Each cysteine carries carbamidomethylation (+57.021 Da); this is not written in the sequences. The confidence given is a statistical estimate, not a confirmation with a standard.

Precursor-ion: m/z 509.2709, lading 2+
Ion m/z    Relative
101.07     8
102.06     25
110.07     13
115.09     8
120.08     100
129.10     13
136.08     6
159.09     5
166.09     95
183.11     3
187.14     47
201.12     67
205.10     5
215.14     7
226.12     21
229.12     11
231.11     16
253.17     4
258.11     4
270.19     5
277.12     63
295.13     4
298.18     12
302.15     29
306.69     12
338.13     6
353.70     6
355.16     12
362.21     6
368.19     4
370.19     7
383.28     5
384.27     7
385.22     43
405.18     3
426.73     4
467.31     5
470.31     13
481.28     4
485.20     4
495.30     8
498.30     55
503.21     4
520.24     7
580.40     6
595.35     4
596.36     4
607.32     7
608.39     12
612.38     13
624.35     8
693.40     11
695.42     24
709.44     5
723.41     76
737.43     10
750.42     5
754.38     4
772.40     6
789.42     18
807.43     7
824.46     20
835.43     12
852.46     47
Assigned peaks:
166.09,y1
295.13,y2
520.24,y4
789.42,y6
229.12,b2
385.22,b3
498.30,b4
595.35,b5
298.18,b5^2+
723.41,b6
362.21,b6^2+
852.46,b7
426.73,b7^2+
277.12,y2-H2O
405.18,y3-H2O
503.21,y4-NH3
772.40,y6-NH3
368.19,b3-NH3
481.28,b4-NH3
353.70,b6-NH3^2+
835.43,b7-NH3
201.12,a2
470.31,a4
695.42,a6
824.46,a7
226.12,PQ internal
258.11,QE internal
270.19,IR internal
355.16,PQE internal
383.28,IRL internal
495.30,RLPQ internal
101.07,immonium Q
102.06,immonium E
120.08,immonium F
Top hit: DIRLPQEF [99%]
PTMs: none
Chemical formula: C46H72N12O14
Calculated monoisotopic mass: 1016.5291 Da
Specificity: one end was not made by the enzyme

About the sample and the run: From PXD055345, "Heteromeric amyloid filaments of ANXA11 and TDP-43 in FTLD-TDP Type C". Sample organism: Homo sapiens. The proteins underwent chymotrypsin digestion. The mass spectrometer used was Q Exactive Plus, with HCD as the fragmentation method.